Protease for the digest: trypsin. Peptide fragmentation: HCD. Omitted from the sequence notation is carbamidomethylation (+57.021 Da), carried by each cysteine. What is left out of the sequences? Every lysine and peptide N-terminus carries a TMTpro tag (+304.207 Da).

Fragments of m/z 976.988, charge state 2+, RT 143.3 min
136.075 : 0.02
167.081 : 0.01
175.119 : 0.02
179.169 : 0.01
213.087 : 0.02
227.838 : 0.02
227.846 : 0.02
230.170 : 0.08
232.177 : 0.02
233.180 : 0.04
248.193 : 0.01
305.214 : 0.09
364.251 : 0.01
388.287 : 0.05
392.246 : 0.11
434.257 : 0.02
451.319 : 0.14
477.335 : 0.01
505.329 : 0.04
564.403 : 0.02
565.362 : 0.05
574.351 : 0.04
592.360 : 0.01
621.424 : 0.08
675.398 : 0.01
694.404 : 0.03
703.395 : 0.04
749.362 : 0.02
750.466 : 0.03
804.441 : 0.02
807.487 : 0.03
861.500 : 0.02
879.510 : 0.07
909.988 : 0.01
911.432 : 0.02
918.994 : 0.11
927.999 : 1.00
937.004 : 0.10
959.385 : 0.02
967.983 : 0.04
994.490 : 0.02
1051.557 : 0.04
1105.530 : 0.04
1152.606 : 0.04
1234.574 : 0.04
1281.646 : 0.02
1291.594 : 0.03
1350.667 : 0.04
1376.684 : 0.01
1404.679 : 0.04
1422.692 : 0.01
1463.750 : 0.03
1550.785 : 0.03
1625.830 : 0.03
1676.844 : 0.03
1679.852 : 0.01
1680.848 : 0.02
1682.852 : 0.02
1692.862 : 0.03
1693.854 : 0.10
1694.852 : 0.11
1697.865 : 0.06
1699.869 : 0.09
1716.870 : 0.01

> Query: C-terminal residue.
K (lysine).

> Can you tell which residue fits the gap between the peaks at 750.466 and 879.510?
The residue mass of glutamate (E) is 129.043, which matches the gap of 129.044.

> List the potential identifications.
SIS(+79.97)ETGDEEGLK
Est. probability: 0.98

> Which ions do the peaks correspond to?
927.999: precursor-H3PO4^2
451.319: y1
392.246: b1
305.214: cleaved tag
621.424: y3
879.510: y5
1404.679: b11-H3PO4
574.351: b3-H3PO4
1234.574: b9-H3PO4
505.329: b2
1051.557: y7
967.983: precursor-H2O^2
1350.667: y10-H3PO4
703.395: b4-H3PO4
1105.530: b8-H3PO4
1152.606: y8
750.466: y4
1291.594: b10-H3PO4
1463.750: y11-H3PO4
564.403: y2
804.441: b5-H3PO4
1281.646: y9
861.500: y5-H2O
364.251: a1
477.335: a2

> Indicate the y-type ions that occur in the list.
y1, y2, y3, y4, y5, y7, y8 and y9.

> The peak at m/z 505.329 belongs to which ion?
mz=505.329; ion=b2; description=the first 2 residues (SI), charge 1+

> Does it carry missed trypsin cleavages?
No missed cleavages.